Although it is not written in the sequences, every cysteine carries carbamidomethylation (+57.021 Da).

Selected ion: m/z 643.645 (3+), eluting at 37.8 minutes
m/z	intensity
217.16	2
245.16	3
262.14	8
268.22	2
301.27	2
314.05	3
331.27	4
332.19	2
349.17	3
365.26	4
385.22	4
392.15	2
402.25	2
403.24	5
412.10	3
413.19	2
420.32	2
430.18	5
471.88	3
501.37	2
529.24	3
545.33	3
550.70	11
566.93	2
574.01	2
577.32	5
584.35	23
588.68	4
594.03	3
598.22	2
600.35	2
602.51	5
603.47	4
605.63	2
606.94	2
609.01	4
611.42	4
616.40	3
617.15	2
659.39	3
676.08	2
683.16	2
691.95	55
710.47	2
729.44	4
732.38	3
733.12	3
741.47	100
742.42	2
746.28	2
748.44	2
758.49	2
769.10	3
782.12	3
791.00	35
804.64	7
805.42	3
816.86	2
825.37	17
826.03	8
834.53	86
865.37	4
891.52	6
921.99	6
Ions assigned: 748.44 (y7), 471.88 (y9(2+)), 584.35 (y11(2+)), 691.95 (y13(2+)), 741.47 (y14(2+)), 791.00 (y15(2+)), 834.53 (y16(2+)), 891.52 (y17(2+)), 262.14 (b2), 349.17 (b3), 825.37 (y16-H2O(2+)), 550.70 (y16-H2O(3+)), 529.24 (b5-H2O)
Peptide candidates:
- FNSVVTNPQGHYNPST(-18.01)GK: 35%
- FNSVVTNPQGHYNPS(-18.01)TGK: 25%
- anything else: 40%
Too few site-determining ions to place the modification firmly.

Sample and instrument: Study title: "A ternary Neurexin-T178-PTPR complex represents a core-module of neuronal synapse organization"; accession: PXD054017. Species listed for the study: Mus musculus and Rattus norvegicus. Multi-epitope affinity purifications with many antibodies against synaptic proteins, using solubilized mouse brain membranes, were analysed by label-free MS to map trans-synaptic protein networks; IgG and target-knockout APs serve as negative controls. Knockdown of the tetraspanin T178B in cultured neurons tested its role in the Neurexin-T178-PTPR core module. The peptides result from digestion with trypsin. Peptide fragmentation: CID. Fragment m/z values are accurate only to about 0.5.